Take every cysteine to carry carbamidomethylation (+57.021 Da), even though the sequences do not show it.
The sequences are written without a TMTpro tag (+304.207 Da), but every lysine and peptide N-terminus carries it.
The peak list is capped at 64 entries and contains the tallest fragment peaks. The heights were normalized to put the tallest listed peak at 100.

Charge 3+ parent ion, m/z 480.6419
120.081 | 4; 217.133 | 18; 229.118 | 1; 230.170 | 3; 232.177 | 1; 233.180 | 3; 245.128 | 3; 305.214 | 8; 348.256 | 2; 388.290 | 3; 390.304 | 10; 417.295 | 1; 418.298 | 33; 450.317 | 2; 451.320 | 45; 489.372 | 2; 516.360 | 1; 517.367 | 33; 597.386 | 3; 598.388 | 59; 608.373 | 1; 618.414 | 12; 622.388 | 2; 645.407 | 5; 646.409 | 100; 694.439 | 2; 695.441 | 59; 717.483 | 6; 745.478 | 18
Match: IVEVPFK
Probability: 99%
Formula: C57[13C]14H116N10[15N]4O16
Cleavages seen: 6 of 6
From protein: GMP reductase (Gmpr2, A0A0G2JX25)
Measured neutral mass: 1438.904 Da
Order not shown by the fragments: none
Fragment matches:
120.081 | 4 (imm F); 217.133 | 18 (internal PF-28); 229.118 | 1 (internal VE); 230.170 | 3 (unassigned); 232.177 | 1 (unassigned); 233.180 | 3 (unassigned); 245.128 | 3 (internal PF); 305.214 | 8 (whole tag); 348.256 | 2 (unassigned); 388.290 | 3 (unassigned); 390.304 | 10 (a1); 417.295 | 1 (unassigned); 418.298 | 33 (b1); 450.317 | 2 (unassigned); 451.320 | 45 (y1); 489.372 | 2 (a2); 516.360 | 1 (unassigned); 517.367 | 33 (b2); 597.386 | 3 (unassigned); 598.388 | 59 (y2); 608.373 | 1 (unassigned); 618.414 | 12 (a3); 622.388 | 2 (unassigned); 645.407 | 5 (unassigned); 646.409 | 100 (b3); 694.439 | 2 (unassigned); 695.441 | 59 (y3); 717.483 | 6 (a4); 745.478 | 18 (b4)

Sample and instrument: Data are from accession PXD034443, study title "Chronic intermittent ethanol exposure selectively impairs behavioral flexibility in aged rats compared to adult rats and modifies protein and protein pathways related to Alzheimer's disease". Organism: Rattus norvegicus. Recorded for this sample: material: hippocampus; time: aged (70 weeks old at start); tmt mix: ethanol gavage and water gavage rats; fraction: 13. Enzymatic digestion was performed using trypsin. Spectra from Q Exactive HF.